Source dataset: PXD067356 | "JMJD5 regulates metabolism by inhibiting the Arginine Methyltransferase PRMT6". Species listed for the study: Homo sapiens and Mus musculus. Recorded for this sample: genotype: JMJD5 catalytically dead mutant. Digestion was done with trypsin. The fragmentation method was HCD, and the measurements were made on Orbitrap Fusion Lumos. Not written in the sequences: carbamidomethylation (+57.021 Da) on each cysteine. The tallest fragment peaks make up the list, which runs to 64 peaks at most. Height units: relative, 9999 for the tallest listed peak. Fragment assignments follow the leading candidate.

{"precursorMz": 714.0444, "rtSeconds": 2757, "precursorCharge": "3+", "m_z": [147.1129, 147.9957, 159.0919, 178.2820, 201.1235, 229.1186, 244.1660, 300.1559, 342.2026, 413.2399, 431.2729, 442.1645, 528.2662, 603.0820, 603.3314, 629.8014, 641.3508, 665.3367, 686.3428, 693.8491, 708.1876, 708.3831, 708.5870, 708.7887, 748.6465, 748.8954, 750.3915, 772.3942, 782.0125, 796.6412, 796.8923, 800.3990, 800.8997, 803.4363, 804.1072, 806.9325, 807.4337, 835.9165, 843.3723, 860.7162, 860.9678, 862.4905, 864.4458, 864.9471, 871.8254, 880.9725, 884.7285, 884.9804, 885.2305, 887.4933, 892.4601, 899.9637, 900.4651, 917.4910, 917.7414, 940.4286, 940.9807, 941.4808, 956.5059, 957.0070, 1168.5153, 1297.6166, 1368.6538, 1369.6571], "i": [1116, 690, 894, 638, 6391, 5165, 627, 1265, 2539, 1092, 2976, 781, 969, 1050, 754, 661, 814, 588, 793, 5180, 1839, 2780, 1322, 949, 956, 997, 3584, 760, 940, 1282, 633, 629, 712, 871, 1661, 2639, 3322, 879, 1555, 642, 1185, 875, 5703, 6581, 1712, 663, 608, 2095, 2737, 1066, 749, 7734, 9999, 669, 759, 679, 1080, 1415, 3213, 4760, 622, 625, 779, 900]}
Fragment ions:
| m/z | ion |
|---|---|
| 147.1129 | y1 |
| 201.1235 | a2 |
| 229.1186 | b2 |
| 300.1559 | int LAD |
| 342.2026 | b3 |
| 413.2399 | b4 |
| 431.2729 | y3 |
| 528.2662 | b5 |
| 641.3508 | b6 |
| 665.3367 | y10(2+) |
| 693.8491 | y11(2+) |
| 750.3915 | y12(2+) |
| 772.3942 | y6 |
| 806.9325 | y13(2+) |
| 807.4337 | y13(2+) isotope |
| 864.4458 | y14(2+) |
| 864.9471 | y14(2+) isotope |
| 899.9637 | y15(2+) |
| 900.4651 | y15(2+) isotope |
| 956.5059 | y16(2+) |
| 957.0070 | y16(2+) isotope |
| 1369.6571 | y11-17 |
Suggested sequence: DLLADLIGCQRLPEDQRK (confident)
Modified residues: only the fixed ones
Elemental formula: C90H154N28O30S
Monoisotopic mass: 2139.1106 Da
Intensity explained: 64%
Measured neutral mass: 2139.111 Da
Order not shown by the fragments: D1-L2, C9-L12, P13-D15, Q16-R17